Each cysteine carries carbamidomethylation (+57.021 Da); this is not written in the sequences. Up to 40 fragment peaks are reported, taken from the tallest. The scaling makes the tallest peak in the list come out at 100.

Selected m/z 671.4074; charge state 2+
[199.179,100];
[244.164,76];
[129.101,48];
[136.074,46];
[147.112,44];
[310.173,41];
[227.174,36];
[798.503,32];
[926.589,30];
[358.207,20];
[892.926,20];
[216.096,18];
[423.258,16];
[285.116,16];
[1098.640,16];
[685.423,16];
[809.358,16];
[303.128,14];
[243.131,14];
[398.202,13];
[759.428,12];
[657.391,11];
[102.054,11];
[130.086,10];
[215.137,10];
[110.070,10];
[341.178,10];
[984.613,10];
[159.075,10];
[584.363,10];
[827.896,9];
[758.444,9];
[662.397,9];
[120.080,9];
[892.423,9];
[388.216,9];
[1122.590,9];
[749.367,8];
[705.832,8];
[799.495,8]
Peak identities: 129.10 (y1-18) | 130.09 (y1-17) | 147.11 (y1) | 159.08 (int. AS) | 199.18 (int. LL-28) | 215.14 (int. LT) | 216.10 (b3) | 227.17 (int. LL) | 244.16 (y2) | 285.12 (b4-18) | 303.13 (b4) | 341.18 (y3-17) | 358.21 (y3) | 398.20 (b5-18) | 584.36 (y5) | 657.39 (b7) | 662.40 (prec-18^2) | 685.42 (y6) | 758.44 (b8) | 798.50 (y7) | 926.59 (y8) | 984.61 (b10) | 1098.64 (b11)
Proposed sequence: SGASLKLTLLNPK
Match confidence: confident
Close rivals: none
Precursor error: -1.9 ppm; Matched intensity: 69%; Cleavages seen: 9 of 12; Protein match: ATP-citrate synthase (ACLY, P53396); Species: Homo sapiens; Observed mass: 1340.800 Da

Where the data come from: Sampled organism(s): Homo sapiens. Digestion of the proteins employed trypsin. Fragment ions were generated by HCD.